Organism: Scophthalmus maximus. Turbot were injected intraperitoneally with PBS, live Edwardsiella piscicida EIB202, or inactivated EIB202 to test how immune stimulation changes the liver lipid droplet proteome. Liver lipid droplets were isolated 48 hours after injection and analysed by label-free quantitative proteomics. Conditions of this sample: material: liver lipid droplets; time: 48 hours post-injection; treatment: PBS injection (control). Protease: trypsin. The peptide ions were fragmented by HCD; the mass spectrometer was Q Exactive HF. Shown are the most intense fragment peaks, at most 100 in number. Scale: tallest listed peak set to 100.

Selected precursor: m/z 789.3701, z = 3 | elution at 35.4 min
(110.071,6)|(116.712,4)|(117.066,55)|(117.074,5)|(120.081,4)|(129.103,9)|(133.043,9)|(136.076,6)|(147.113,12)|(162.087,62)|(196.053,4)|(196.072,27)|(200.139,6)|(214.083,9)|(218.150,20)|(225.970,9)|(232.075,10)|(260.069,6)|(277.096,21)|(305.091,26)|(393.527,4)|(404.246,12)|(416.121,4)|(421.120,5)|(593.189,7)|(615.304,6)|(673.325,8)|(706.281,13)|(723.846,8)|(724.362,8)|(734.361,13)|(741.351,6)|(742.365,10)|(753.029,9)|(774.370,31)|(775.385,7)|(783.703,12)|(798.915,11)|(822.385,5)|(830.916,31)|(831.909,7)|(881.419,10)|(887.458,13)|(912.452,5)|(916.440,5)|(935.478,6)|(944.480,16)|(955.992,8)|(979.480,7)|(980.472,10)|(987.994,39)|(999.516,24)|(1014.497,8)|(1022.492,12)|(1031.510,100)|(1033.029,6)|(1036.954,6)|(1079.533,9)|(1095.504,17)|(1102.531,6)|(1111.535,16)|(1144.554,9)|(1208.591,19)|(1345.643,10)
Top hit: (+57.02)-SC(+57.02)SSNLLTTHLDVM(+15.99)SQDSVAK
Certainty: 80%
Other candidates: something else (confidence 20%)
Observed mass: 2365.088 Da
Fragment annotation: 110.071: immonium H; 117.066: a1; 129.103: y1-H2O; 133.043: immonium C(cam); 147.113: y1; 200.139: y2-H2O; 218.150: y2; 277.096: a2; 305.091: b2; 404.246: y4; 673.325: y12++; 706.281: b6; 723.846: y13++; 734.361: y7; 741.351: y20+++; 774.370: y14++; 783.703: parent-NH3+++; 798.915: y15-CH4SO++; 830.916: y15++; 887.458: y16++; 935.478: y17-H2O++; 944.480: y17++; 955.992: y18-CH4SO++; 979.480: y18-NH3++; 980.472: y9; 987.994: y18++; 999.516: y19-CH4SO++; 1022.492: y19-H2O++; 1031.510: y19++; 1079.533: y20-CH4SO++; 1095.504: y10; 1102.531: y20-H2O++; 1111.535: y20++; 1208.591: y11; 1345.643: y12